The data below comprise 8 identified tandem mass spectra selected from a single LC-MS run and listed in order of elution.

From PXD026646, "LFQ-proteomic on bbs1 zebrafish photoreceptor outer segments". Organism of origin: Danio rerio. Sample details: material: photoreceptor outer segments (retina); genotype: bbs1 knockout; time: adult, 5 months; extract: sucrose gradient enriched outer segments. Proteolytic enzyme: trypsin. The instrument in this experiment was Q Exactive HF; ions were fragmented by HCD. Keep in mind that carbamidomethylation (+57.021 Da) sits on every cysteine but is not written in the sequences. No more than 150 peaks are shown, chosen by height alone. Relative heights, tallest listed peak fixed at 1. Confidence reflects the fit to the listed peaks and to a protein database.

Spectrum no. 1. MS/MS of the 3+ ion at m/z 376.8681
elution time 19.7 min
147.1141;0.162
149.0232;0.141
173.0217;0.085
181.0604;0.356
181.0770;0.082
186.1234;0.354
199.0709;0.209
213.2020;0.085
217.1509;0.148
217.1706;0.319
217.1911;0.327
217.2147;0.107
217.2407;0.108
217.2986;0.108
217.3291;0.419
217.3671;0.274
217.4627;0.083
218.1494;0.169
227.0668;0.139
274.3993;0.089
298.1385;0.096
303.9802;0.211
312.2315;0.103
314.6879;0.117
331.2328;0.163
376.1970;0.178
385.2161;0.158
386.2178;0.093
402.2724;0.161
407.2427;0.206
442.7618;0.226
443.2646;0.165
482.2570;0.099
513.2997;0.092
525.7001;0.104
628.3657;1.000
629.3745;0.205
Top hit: EDAGKPEALAK, probability 99%
Labelled peaks:
y6 628.3657
y9++ 442.7618
y8++ 407.2427
y6 iso1 629.3745
y2 218.1494
y9++ iso1 443.2646
y3 331.2328
y1 147.1141
y4 402.2724
b2-H2O 227.0668
y6++ 314.6879
int. PEALA 482.2570
int. PEA 298.1385
y5-H2O 513.2997

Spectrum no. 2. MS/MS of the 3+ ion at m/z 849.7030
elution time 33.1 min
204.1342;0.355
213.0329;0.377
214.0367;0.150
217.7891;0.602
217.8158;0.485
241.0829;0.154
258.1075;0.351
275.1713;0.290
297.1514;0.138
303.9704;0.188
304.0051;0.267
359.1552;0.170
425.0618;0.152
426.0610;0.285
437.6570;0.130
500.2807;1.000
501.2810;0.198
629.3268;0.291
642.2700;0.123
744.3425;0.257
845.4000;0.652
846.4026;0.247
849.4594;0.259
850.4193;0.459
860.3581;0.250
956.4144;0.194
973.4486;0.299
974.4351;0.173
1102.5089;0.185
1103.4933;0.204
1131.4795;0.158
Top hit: AADTSGVEEEAAGEQEQTDEPQAGK, probability 99%
Labelled peaks:
y5 500.2807
y8 845.4000
y2 204.1342
b3 258.1075
y9 973.4486
y6 629.3268
y3 275.1713
y7 744.3425
b9 860.3581
y8 iso1 846.4026
y5 iso1 501.2810
y10 1102.5089
b4 359.1552
b12 1131.4795

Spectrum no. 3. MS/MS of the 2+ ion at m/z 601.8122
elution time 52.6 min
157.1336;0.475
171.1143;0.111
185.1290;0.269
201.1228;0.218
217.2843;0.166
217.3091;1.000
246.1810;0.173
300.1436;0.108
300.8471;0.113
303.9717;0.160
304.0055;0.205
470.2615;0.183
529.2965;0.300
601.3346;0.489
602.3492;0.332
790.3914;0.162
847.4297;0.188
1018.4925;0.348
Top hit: ALGNGFNPADVK, probability 90%
Labelled peaks:
a2 157.1336
y10 1018.4925
y5 529.2965
b2 185.1290
y8 847.4297
y2 246.1810
int. LG 171.1143

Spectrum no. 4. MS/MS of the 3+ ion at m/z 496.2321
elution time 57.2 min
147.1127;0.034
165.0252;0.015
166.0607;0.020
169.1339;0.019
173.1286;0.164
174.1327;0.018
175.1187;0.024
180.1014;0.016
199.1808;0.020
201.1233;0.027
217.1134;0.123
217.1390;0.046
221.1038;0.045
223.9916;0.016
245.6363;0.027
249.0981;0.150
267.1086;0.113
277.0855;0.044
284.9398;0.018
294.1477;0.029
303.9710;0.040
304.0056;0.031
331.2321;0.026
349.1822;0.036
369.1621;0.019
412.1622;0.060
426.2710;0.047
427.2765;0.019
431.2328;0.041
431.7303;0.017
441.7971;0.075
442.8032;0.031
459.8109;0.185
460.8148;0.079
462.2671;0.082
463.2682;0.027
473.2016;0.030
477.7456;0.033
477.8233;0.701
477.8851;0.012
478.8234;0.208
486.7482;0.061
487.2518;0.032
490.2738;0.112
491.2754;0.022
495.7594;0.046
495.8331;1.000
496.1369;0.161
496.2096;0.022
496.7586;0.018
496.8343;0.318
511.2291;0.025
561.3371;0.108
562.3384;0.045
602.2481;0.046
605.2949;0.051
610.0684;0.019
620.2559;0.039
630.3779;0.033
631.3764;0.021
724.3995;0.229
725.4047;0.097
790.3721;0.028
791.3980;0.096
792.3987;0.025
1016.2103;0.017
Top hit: ETIM[+15.9949]EYVDPVM[+15.9949]K, probability 90%
Labelled peaks:
y4 490.2738
y5 605.2949
y4-CH4SO 426.2710
b5-H2O 602.2481
b5 620.2559
y1 147.1127
b4-H2O 473.2016
y2 294.1477
y4++ 245.6363
y4 iso1 491.2754
y4-CH4SO iso1 427.2765

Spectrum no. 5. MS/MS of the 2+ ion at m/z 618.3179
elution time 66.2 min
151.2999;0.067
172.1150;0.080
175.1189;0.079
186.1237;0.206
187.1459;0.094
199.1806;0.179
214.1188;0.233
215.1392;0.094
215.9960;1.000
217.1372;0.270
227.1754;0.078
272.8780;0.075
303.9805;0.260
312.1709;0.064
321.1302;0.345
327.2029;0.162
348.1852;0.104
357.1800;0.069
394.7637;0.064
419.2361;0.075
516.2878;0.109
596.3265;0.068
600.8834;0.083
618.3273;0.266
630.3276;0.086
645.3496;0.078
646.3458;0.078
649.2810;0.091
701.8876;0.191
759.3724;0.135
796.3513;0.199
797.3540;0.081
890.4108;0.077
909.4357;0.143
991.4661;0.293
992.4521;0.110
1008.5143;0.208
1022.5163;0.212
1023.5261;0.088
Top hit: NVLLFGEDGSGK, probability 90%
Labelled peaks:
b2 214.1188
y10 1022.5163
a2 186.1237
y8 796.3513
b3 327.2029
y9 909.4357
y4 348.1852
y7 649.2810
y10 iso1 1023.5261
y8 iso1 797.3540

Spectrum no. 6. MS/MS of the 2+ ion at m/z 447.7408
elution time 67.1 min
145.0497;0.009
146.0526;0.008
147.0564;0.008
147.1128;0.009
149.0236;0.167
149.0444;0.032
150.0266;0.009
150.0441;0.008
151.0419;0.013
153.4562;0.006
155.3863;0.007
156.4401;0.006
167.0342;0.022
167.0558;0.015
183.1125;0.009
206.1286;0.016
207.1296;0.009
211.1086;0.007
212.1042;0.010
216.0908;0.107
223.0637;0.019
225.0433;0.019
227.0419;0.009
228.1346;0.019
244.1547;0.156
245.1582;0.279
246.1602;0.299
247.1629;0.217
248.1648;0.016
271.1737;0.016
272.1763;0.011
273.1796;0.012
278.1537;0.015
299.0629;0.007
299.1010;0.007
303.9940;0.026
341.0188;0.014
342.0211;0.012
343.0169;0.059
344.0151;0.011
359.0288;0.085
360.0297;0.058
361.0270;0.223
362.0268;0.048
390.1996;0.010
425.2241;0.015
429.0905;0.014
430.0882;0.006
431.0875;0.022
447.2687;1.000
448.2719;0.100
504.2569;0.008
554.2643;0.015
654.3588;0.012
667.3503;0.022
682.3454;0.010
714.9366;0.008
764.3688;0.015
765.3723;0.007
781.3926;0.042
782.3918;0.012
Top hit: INIEFMK, probability 90%
Labelled peaks:
y6 781.3926
y5 667.3503
b2 228.1346
y2 278.1537
y6-NH3 764.3688
y4 554.2643
y3 425.2241
y6 iso1 782.3918
y1 147.1128
y6-NH3 iso1 765.3723
b2-NH3 211.1086

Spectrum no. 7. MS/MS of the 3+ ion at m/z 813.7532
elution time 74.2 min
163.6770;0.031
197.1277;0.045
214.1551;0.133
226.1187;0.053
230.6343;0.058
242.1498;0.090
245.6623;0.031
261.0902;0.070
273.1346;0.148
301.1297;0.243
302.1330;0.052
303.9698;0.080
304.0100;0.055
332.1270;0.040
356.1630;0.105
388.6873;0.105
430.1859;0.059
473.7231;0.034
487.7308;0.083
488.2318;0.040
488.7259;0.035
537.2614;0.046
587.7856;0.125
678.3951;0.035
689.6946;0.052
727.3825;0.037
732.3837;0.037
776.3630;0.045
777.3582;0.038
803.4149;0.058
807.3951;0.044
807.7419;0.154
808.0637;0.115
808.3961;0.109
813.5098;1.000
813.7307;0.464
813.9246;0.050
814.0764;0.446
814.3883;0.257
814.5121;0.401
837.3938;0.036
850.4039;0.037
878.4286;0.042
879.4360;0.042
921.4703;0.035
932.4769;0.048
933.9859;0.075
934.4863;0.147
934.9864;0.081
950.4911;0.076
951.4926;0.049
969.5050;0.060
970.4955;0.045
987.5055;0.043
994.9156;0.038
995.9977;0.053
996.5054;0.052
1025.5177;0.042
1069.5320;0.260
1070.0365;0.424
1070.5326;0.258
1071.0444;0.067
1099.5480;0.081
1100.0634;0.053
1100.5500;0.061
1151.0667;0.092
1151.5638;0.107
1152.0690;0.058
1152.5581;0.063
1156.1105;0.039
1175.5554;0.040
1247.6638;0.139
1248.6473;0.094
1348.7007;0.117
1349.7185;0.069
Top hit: QLMEAPANHVTPTVFANTIEQK, probability 90%
Labelled peaks:
prec-H2O+++ 807.7419
y17++ iso1 934.4863
y11 1247.6638
a2 214.1551
b11-H2O++ 587.7856
y12 1348.7007
prec-NH3+++ 808.0637
prec-NH3+++ iso1 808.3961
b3-NH3 356.1630
b2 242.1498
b9-H2O++ 487.7308
y20++ 1099.5480
y17++ iso2 934.9864
y8 950.4911
y17++ 933.9859
y18++ 969.5050
y7 803.4149
y8 iso1 951.4926
y8-H2O 932.4769
b10-H2O++ 537.2614
y19-NH3++ 1025.5177
int. MEA 332.1270
b9-H2O++ iso1 488.2318
b11-NH3 1175.5554
y6 732.3837
b8-H2O 837.3938

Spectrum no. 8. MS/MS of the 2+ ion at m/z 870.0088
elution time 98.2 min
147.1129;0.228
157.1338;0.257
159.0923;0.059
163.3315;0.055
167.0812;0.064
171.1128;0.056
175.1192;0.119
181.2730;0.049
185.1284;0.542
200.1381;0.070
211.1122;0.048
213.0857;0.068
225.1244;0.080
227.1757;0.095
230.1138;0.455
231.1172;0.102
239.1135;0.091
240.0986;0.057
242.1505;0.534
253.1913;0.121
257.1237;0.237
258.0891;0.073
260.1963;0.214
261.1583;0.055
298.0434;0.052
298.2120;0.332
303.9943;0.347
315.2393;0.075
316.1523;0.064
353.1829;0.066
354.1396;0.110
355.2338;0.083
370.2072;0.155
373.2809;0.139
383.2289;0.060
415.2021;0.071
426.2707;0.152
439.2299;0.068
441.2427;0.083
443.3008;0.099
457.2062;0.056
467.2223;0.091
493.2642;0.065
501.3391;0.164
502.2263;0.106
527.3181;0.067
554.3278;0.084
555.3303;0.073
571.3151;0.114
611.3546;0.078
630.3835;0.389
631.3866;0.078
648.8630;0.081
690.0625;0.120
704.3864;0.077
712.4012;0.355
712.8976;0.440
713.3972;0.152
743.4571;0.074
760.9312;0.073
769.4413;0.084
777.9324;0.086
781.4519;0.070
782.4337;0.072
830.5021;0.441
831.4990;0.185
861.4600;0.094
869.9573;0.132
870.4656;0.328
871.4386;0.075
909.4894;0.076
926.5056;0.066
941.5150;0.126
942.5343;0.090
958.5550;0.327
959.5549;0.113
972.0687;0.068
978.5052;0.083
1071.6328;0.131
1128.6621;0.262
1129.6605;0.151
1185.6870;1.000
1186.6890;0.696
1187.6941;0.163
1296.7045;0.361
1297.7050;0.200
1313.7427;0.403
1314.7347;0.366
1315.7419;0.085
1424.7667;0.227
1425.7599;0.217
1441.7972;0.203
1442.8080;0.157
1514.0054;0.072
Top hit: ALIQQGGLQSIEQLIK, probability 99%
Labelled peaks:
y11 1185.6870
y11 iso1 1186.6890
b2 185.1284
int. IQ 242.1505
y7 830.5021
y13-NH3++ 712.8976
y12 1313.7427
y5 630.3835
y12 iso1 1314.7347
y12-NH3 1296.7045
y13-H2O++ 712.4012
b3 298.2120
y8 958.5550
y10 1128.6621
a2 157.1338
int. QQ 257.1237
y1 147.1129
y13-NH3 1424.7667
y13-NH3 iso1 1425.7599
y2 260.1963
y13 1441.7972
y12-NH3 iso1 1297.7050
y7 iso1 831.4990
y4 501.3391
y11 iso2 1187.6941
y13 iso1 1442.8080
int. IQQ 370.2072
y13-NH3++ iso1 713.3972
b4 426.2707
y10 iso1 1129.6605
y3 373.2809
y9 1071.6328
y8 iso1 959.5549
int. LI 227.1757
y12 iso2 1315.7419
b5 554.3278
int. LIQ 355.2338
y12-NH3++ 648.8630
y5 iso1 631.3866
b6 611.3546
b8 781.4519
y9-H2O++ 527.3181
int. GL 171.1128